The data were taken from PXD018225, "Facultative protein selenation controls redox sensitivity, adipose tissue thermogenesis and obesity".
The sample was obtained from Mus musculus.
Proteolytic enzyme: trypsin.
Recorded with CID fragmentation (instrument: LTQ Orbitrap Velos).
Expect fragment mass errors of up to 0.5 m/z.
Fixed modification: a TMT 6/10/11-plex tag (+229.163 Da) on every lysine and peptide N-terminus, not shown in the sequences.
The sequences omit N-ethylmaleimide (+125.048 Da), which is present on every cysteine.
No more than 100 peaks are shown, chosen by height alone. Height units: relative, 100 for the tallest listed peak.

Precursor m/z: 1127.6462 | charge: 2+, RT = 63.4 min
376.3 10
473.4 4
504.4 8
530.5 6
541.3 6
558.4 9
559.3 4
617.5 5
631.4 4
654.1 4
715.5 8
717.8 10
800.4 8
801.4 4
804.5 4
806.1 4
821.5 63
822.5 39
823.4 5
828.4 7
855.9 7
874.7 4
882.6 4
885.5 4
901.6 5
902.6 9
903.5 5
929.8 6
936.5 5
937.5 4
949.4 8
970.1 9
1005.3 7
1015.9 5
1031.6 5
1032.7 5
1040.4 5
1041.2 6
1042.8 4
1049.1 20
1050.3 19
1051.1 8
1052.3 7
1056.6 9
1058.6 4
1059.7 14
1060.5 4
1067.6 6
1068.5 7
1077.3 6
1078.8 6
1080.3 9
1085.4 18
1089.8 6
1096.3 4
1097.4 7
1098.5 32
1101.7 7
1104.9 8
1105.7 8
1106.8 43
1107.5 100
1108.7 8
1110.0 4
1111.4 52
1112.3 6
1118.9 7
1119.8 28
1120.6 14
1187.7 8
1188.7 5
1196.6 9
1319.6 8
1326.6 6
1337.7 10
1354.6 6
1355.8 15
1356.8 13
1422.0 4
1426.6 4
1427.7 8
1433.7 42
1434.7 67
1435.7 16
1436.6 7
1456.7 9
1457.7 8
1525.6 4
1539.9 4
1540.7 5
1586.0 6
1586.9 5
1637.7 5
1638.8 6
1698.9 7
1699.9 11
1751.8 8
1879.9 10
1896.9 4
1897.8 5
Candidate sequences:
1) QKITEEMDGFLQK, probability 99%
Modified residues: only the fixed ones
Molecular formula: C92[13C]12H171N20[15N]3O29S
Theoretical neutral mass: 2253.2647 Da
Precursor error: +5.8 ppm
Bonds covered: 11 of 12
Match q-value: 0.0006
Order not shown by the fragments: G9-F10
Marked peaks: 376.3 -> y(1), 504.4 -> y(2), 617.5 -> y(3), 715.5 -> b(2), 800.4 -> a(3), 804.5 -> y(5)-NH3, 821.5 -> y(5), 822.5 -> y(5) isotope, 828.4 -> b(3), 901.6 -> a(4), 929.8 -> b(4), 936.5 -> y(6), 949.4 -> y(12)++, 1058.6 -> b(5), 1067.6 -> y(7), 1187.7 -> b(6), 1188.7 -> b(6) isotope, 1196.6 -> y(8), 1426.6 -> y(10), 1433.7 -> b(8), 1539.9 -> y(11), 1637.7 -> b(10), 1638.8 -> b(10) isotope, 1879.9 -> y(12)-NH3